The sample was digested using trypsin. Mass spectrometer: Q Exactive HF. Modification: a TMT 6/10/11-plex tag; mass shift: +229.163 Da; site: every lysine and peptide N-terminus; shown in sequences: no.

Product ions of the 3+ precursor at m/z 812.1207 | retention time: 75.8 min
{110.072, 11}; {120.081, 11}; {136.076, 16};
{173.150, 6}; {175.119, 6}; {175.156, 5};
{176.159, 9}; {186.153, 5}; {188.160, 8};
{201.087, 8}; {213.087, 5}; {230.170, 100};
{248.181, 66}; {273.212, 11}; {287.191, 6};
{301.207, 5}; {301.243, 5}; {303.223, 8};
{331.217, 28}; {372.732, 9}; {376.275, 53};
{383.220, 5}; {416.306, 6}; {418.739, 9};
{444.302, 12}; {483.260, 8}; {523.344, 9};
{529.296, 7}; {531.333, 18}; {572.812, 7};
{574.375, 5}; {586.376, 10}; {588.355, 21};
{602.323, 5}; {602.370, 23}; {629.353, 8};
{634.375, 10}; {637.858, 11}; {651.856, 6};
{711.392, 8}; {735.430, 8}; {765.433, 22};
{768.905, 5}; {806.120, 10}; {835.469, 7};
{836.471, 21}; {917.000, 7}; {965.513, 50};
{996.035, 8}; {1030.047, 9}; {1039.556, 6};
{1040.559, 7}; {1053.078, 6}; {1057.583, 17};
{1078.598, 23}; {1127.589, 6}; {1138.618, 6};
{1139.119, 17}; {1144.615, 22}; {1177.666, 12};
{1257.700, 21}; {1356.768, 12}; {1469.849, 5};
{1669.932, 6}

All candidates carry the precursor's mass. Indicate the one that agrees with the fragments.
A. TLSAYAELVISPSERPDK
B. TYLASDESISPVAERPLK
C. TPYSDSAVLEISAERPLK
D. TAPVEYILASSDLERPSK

A, sequence TLSAYAELVISPSERPDK. Totals of matched b and y ions: 26 for A, 6 for B, 3 for C and 3 for D.

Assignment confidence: confident, 99%
Assigned peaks: 376.275 is y1, 588.355 is y3, 372.732 is y4(2+), 1057.583 is y7, 529.296 is y7(2+), 1144.615 is y8, 572.812 is y8(2+), 1257.700 is y9, 629.353 is y9(2+), 1356.768 is y10, 1469.849 is y11, 735.430 is y11(2+), 1669.932 is y13, 835.469 is y13(2+), 917.000 is y14(2+), 996.035 is y16(2+), 331.217 is b1, 444.302 is b2, 531.333 is b3, 602.370 is b4, 765.433 is b5, 836.471 is b6, 965.513 is b7, 1078.598 is b8, 1177.666 is b9, 1030.047 is b17(2+), 1040.559 is y7-17, 1127.589 is y8-17, 303.223 is a1, 416.306 is a2, 574.375 is a4, 806.120 is precursor-18(3+), 201.087 is int(AE), 213.087 is int(PD), 136.076 is immonium Y, 230.170 is intact tag